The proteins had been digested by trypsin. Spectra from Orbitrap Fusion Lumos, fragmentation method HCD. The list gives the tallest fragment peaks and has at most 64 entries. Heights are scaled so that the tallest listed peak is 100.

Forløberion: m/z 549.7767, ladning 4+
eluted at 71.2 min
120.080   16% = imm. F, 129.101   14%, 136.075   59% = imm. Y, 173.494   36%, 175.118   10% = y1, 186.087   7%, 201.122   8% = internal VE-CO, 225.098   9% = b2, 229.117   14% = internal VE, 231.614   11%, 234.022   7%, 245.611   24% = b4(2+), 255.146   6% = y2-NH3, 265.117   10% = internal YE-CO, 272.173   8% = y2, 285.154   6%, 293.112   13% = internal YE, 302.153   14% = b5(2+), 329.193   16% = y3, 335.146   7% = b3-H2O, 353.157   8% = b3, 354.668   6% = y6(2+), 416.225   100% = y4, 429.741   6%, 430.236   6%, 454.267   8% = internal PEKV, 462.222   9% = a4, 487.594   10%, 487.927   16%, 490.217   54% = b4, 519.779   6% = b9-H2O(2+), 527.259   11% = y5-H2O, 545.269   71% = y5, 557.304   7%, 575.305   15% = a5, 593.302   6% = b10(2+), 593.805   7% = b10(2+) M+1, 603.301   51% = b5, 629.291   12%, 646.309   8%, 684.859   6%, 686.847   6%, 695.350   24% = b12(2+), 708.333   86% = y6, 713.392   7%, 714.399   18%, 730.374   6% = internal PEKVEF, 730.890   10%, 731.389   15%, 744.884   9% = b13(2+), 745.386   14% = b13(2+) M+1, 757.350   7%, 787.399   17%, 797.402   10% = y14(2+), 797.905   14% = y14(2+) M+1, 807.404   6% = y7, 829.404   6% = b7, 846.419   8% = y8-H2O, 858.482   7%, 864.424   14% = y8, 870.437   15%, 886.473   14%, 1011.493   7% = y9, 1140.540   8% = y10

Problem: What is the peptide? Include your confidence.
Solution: {"HSQHLPEKVEFGVYESGPR": "99%"}

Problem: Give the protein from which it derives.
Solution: Phosphoinositide 3-kinase adapter protein 1 (Pik3ap1, Q9EQ32), residues 681 to 699.

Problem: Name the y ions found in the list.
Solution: y1, y2, y3, y4, y5, y6, y7, y8, y9, y10 and y14.

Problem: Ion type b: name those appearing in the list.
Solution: b2, b3, b4, b5, b7, b10, b12 and b13.